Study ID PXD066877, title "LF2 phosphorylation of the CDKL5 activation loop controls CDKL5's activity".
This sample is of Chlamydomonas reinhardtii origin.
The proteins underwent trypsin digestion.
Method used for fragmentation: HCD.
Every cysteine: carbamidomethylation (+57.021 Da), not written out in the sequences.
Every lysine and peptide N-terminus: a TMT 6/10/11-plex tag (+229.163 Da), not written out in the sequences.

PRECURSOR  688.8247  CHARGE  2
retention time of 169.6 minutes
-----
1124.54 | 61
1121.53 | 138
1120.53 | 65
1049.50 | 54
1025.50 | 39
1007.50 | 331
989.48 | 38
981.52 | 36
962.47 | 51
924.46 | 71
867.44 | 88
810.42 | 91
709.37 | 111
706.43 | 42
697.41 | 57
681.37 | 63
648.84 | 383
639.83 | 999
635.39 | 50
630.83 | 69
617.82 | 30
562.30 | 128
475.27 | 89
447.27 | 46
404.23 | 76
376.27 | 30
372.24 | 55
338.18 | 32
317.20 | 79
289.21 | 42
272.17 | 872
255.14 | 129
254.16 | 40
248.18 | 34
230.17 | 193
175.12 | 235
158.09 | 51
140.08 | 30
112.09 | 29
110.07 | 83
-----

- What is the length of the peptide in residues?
  A total of 11 residues.

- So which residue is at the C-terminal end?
  Arginine, R.

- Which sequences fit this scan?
  SSASFTGGT[+79.9663]PR, 99%

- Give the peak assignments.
  y1+ = 175.12; y2+ = 272.17; b1+ = 317.20; b2+ = 404.23; b3+ = 475.27; b4+ = 562.30; b5+ = 709.37; b6+ = 810.42; b7+ = 867.44; b8+ = 924.46; y1-NH3+ = 158.09; y2-H2O+ = 254.16; y2-NH3+ = 255.14; y10-H3PO4+ = 962.47; b9-H3PO4+ = 1007.50; a1+ = 289.21; a3+ = 447.27; a5+ = 681.37; parent-H3PO4++ = 639.83; imm. R-NH3 = 112.09; whole tag = 230.17

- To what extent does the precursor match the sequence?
  Referenced to the computed m/z of 688.8241, the error is +0.9 ppm.

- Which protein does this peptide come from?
  Uncharacterized protein (CHLRE_13g562100v5, A0A2K3CZ02), residues 404 to 414.

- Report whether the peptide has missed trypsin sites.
  Zero.